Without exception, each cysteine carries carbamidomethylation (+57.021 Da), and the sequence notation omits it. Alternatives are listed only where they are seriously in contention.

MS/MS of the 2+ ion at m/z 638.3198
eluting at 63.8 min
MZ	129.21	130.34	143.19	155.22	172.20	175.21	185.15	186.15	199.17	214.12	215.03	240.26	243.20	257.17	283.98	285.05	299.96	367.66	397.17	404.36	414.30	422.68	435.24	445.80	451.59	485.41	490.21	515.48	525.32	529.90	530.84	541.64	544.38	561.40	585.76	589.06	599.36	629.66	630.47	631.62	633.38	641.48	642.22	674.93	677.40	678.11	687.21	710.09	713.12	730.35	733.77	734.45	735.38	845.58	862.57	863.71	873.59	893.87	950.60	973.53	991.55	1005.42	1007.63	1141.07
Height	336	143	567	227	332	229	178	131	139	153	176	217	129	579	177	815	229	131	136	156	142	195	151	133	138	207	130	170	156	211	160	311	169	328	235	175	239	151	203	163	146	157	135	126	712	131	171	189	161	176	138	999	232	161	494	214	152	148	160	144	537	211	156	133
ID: (+43.01)-AGLEQGPELYR, 85%
Mods: carbamylation on the N-terminus; Formula: C55H86N16O19; Mass error: -0.4 ppm; Share of listed intensity explained: 40%; Backbone bonds with an ion: 6 of 10; Residues the ladder does not order: A1-G2, P7-Y10
Fragment matches: 172.20 -> b2, 175.21 -> y1, 257.17 -> a3, 285.05 -> b3, 414.30 -> b4, 525.32 -> b5-NH3, 599.36 -> b6, 629.66 -> parent-H2O^2, 677.40 -> y5, 734.45 -> y6, 735.38 -> y6 iso1, 862.57 -> y7, 863.71 -> y7 iso1, 973.53 -> y8-H2O, 991.55 -> y8

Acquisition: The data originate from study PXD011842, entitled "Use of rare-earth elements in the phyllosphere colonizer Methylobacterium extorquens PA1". The sample was obtained from Methylorubrum extorquens PA1. Recorded for this sample: strain: PA1; material: bacterial cells; setting: in planta (Arabidopsis thaliana phyllosphere). Proteins were digested with trypsin. Instrument used: Orbitrap Fusion. Fragmentation used: HCD. Expect fragment mass errors of up to 0.5 m/z.